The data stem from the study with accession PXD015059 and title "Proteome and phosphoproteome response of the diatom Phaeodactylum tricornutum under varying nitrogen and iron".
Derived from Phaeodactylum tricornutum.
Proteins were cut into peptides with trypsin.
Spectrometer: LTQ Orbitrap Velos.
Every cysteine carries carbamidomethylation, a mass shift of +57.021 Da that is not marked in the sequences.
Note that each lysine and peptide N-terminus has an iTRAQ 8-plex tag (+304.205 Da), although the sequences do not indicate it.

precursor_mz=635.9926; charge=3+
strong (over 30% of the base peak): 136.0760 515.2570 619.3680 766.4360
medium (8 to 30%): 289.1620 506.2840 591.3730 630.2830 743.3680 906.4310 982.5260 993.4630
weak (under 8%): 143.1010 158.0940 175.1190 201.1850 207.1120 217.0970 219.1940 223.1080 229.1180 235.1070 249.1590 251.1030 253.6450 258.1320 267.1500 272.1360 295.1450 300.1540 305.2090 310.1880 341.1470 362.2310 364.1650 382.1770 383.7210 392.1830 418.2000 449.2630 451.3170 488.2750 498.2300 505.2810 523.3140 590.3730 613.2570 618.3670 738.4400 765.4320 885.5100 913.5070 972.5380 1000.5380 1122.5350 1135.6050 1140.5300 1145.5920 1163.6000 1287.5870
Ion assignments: y(1) +R 175.1190; y(2) +N 289.1620; y(3) +E 418.2000; y(4) +P 515.2570; y(4)^2 258.1320; y(5) +D 630.2830; y(6) +I 743.3680; y(7) +Y 906.4310; y(8) +S 993.4630; y(9) +F 1140.5300; y(10) +F 1287.5870; b(1) +G 362.2310; b(2) +S 449.2630; b(3) +G 506.2840; b(4) +I 619.3680; b(5) +F 766.4360; b(6) +F 913.5070; b(7) +S 1000.5380; b(8) +Y 1163.6000; y(1)-NH3 158.0940; y(2)-NH3 272.1360; y(4)-NH3 498.2300; y(5)-NH3 613.2570; b(3)-H2O 488.2750; b(7)-H2O 982.5260; b(8)-H2O 1145.5920; a(4) 591.3730; a(5) 738.4400; a(6) 885.5100; a(7) 972.5380; a(8) 1135.6050; internal FS-CO 207.1120; internal FS-H2O 217.0970; internal SY-CO 223.1080; internal ID 229.1180; internal FS 235.1070; internal SY 251.1030; internal FF-CO 267.1500; internal FF 295.1450; internal PEN 341.1470; internal FFS-H2O 364.1650; internal FFS 382.1770; internal YID 392.1830; imm. Y 136.0760
Ranked matches:
#1 GSGIFFSYIDPENR | confident, 99%
Mods: only the fixed ones | Formula: C80[13C]7H128N21[15N]O26 | Monoisotopic mass: 1904.9575 Da | Explained intensity: 94% | Cleavages seen: 13 of 13 | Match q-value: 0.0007 | Measured neutral mass: 1904.956 Da